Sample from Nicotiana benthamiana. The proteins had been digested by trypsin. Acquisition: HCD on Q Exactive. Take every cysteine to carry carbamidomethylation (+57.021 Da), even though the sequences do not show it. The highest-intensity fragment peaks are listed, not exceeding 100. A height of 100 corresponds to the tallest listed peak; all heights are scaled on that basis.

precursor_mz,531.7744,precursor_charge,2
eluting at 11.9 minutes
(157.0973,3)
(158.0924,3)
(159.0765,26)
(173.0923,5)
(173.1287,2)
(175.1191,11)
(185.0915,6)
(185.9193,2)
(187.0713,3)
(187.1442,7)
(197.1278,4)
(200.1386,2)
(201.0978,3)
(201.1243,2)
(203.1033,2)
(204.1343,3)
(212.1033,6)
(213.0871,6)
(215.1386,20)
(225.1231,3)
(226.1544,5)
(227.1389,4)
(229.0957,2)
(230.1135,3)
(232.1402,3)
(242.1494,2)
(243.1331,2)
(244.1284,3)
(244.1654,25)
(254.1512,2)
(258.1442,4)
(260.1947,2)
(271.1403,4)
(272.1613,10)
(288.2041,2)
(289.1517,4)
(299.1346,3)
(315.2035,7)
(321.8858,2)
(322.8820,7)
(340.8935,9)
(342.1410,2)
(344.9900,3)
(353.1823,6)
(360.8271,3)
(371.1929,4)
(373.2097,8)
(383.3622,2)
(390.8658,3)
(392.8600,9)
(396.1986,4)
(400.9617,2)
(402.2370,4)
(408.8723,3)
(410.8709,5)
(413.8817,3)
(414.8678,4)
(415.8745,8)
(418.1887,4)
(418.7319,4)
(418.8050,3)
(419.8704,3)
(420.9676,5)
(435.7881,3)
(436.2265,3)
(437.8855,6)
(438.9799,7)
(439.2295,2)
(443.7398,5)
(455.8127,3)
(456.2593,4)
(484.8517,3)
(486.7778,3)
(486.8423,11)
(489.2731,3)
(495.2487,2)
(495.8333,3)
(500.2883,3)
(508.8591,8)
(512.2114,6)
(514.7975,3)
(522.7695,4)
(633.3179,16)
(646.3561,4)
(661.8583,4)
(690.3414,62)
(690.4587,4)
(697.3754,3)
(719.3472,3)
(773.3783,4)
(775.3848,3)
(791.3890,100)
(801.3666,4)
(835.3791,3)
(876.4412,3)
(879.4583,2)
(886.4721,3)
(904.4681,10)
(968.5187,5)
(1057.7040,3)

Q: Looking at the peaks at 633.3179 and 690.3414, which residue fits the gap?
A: Peak-to-peak difference 57.0235; matches glycine (G), residue mass 57.0215.

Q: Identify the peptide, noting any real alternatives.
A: SAITGGSSSAPK
Confidence: 0.99
Alternatives: none

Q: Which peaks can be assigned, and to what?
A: 244.1654 y2; 315.2035 y3; 402.2370 y4; 489.2731 y5; 633.3179 y7; 690.3414 y8; 791.3890 y9; 396.1986 y9^2; 904.4681 y10; 159.0765 b2; 272.1613 b3; 373.2097 b4; 226.1544 y2-18; 227.1389 y2-17; 773.3783 y9-18; 886.4721 y10-18; 443.7398 y10-18^2; 254.1512 b3-18; 801.3666 b10-18; 522.7695 parent-18^2; 187.1442 internal IT-28; 197.1278 internal IT-18; 215.1386 internal IT

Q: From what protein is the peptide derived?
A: RNA-binding protein 8A-like (LOC104211074, A0A1U7V979, Nicotiana sylvestris), residues 38 to 49; number of other genes with the same peptide: 1.

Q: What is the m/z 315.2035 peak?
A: Assignment for m/z 315.2035: y3, i.e. the last 3 residues (APK), charge 1+.

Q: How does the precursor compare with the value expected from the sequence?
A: The mass error is -1.0 ppm, as the calculated m/z is 531.7749.